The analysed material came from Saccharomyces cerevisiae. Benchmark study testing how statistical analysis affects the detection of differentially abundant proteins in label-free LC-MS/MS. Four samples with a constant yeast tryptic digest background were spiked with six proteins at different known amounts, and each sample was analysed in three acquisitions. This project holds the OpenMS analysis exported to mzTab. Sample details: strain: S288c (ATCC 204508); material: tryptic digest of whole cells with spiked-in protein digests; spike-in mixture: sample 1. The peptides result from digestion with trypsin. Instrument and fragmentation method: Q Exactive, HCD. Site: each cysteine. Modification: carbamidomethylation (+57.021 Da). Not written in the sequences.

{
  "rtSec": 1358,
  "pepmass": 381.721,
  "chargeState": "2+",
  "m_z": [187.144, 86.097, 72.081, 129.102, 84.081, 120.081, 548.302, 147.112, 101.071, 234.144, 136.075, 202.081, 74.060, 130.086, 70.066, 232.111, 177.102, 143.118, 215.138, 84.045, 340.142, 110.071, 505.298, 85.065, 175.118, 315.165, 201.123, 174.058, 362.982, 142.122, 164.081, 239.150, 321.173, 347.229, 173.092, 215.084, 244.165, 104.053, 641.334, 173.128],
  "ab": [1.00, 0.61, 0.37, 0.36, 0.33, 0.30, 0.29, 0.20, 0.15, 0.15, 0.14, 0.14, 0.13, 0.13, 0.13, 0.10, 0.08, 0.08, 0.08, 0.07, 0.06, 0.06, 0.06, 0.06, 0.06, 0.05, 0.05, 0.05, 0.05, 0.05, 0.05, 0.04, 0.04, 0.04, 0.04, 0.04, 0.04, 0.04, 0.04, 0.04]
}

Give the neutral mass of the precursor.
The neutral mass is 761.427 Da, from (m/z − 1.00728) × 2.

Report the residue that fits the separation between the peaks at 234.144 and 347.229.
The residue matching the gap of 113.085 is leucine or isoleucine (L/I), residue mass 113.084.

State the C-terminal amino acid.
Lysine, K.

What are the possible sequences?
TISNLSK
Reliability: good, 95%

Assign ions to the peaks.
74.060 is a1, 84.081 is immonium K-NH3, 86.097 is immonium L/I, 129.102 is y1-H2O, 130.086 is y1-NH3, 147.112 is y1, 173.128 is IS-CO internal, 187.144 is a2, 201.123 is IS internal, 202.081 is SN internal, 215.138 is b2, 234.144 is y2, 315.165 is ISN internal, 347.229 is y3, 548.302 is y5

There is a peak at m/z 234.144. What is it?
That peak, m/z 234.144, is y2: the last 2 residues (SK), charge 1+.